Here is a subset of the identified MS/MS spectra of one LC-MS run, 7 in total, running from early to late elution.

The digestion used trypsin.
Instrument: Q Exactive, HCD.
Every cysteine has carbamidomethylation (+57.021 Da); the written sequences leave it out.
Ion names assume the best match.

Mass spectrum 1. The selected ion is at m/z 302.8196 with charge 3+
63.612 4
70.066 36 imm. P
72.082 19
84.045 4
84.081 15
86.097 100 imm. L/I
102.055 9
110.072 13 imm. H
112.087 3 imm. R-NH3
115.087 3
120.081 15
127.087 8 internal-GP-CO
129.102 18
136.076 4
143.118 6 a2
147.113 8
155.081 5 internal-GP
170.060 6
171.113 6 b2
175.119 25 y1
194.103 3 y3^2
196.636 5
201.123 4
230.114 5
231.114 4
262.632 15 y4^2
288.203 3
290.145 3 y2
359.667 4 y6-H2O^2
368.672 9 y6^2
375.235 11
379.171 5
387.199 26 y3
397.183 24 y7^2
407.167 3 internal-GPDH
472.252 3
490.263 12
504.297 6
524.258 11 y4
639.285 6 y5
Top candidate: LGPDHPDR (99%)
Theoretical neutral mass: 905.4355 Da
Precursor neutral mass: 905.437 Da

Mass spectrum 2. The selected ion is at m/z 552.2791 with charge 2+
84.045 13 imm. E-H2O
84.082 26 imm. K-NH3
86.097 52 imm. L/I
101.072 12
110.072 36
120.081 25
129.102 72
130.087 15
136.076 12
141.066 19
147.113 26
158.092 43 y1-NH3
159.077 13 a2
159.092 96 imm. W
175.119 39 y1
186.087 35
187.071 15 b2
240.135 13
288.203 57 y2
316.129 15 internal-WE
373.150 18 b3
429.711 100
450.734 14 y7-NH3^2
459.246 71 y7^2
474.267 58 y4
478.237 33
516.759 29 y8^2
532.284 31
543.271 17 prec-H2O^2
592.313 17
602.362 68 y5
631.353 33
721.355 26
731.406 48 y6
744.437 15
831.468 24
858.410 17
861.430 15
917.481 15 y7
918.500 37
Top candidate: ADWEKGEIR (99%)
Theoretical neutral mass: 1102.5407 Da
Precursor neutral mass: 1102.544 Da

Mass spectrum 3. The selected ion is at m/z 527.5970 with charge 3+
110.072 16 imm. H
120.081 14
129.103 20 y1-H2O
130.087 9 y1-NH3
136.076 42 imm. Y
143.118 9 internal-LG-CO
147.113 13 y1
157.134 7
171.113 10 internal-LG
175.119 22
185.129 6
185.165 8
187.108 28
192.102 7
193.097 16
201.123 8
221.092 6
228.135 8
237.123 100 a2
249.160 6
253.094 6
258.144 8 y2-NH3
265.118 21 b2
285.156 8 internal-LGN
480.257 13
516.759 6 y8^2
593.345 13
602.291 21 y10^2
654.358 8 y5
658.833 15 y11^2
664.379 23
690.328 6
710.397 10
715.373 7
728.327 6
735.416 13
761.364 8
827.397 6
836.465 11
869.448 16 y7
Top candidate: TYLGNYSQHLEQK (99%)
Theoretical neutral mass: 1579.7631 Da
Precursor neutral mass: 1579.769 Da

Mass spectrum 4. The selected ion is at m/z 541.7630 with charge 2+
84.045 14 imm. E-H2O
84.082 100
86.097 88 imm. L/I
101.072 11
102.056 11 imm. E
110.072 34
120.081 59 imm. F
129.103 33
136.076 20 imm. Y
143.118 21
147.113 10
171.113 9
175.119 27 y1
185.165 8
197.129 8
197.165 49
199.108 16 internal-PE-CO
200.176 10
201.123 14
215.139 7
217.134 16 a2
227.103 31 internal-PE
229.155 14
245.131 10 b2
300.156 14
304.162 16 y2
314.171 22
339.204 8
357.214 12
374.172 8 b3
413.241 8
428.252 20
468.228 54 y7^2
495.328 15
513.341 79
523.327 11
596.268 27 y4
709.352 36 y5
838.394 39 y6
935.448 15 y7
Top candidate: FPEIYEER (99%)
Theoretical neutral mass: 1081.5080 Da
Precursor neutral mass: 1081.511 Da

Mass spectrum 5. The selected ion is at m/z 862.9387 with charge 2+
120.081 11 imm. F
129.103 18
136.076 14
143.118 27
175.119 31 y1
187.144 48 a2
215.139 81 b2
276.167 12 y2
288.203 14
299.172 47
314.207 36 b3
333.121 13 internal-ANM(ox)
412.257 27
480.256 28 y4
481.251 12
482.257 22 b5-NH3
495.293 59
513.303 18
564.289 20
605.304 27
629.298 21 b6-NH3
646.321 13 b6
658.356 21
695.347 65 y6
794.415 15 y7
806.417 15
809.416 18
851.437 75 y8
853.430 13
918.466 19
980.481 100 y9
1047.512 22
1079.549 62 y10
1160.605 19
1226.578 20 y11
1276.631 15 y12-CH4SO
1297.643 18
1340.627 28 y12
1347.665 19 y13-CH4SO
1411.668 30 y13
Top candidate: TLVANM(ox)VEGVSQGFTR (99%)
Theoretical neutral mass: 1723.8563 Da
Precursor neutral mass: 1723.863 Da

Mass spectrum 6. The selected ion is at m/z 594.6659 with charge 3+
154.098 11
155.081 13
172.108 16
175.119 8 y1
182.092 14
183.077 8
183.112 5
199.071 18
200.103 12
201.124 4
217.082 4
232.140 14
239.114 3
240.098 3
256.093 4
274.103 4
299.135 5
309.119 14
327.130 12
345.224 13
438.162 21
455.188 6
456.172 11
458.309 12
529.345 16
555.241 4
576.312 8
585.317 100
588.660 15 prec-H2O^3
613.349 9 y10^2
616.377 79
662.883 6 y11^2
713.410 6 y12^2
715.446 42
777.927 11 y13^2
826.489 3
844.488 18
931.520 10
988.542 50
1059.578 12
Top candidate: QVETVVDRLDELPIR (90%)
Theoretical neutral mass: 1780.9683 Da
Precursor neutral mass: 1780.976 Da

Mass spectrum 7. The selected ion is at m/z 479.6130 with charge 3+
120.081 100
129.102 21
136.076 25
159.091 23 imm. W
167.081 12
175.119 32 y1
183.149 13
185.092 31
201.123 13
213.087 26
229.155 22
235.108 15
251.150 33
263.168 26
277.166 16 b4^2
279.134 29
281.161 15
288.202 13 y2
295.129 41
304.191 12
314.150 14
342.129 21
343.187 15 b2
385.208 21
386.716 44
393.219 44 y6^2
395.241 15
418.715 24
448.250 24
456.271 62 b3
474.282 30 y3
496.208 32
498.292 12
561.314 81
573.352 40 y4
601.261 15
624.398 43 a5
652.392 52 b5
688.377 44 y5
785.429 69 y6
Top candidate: WRLPVPDVWLR (99%)
Theoretical neutral mass: 1435.8088 Da
Precursor neutral mass: 1435.817 Da